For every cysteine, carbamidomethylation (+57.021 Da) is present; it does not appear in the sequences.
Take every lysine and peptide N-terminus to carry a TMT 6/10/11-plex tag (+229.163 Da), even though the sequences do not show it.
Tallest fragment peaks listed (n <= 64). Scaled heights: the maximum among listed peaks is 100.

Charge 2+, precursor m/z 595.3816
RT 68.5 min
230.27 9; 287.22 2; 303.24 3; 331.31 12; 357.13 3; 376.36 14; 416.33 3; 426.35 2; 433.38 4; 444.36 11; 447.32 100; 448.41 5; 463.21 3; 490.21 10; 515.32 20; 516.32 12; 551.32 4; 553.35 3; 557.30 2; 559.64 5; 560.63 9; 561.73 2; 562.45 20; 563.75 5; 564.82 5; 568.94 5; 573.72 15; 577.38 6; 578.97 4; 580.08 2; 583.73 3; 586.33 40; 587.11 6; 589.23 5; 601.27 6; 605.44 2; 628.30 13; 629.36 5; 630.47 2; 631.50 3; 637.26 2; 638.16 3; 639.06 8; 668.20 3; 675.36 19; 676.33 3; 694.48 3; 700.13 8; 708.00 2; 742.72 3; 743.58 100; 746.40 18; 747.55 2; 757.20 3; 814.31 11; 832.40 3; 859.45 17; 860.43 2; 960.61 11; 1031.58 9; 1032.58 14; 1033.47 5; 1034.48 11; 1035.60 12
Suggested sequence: TLALDAK
Probability correct: 99%
PTMs: only the fixed ones | Share of listed intensity explained: 64% | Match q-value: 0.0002 | Protein match: Nuclear receptor coactivator 7 (Ncoa7, Q6DFV7) | Position in protein: 343-349 | Observed mass: 1188.749 Da | Residues whose order the peaks leave open: none
Ion assignments: 303.24 a1 | 331.31 b1 | 376.36 y1 | 416.33 a2 | 426.35 b2-H2O | 444.36 b2 | 447.32 y2 | 448.41 y2 13C | 515.32 b3 | 562.45 y3 | 586.33 prec-H2O(2+) | 628.30 b4 | 629.36 b4 13C | 675.36 y4 | 676.33 y4 13C | 743.58 b5 | 746.40 y5 | 747.55 y5 13C | 814.31 b6 | 859.45 y6 | 860.43 y6 13C

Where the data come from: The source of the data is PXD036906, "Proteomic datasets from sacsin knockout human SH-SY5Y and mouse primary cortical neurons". Sampled organism(s): Mus musculus. Proteins were proteolysed with trypsin. MS/MS fragmentation: CID. Expect fragment mass errors of up to 0.5 m/z.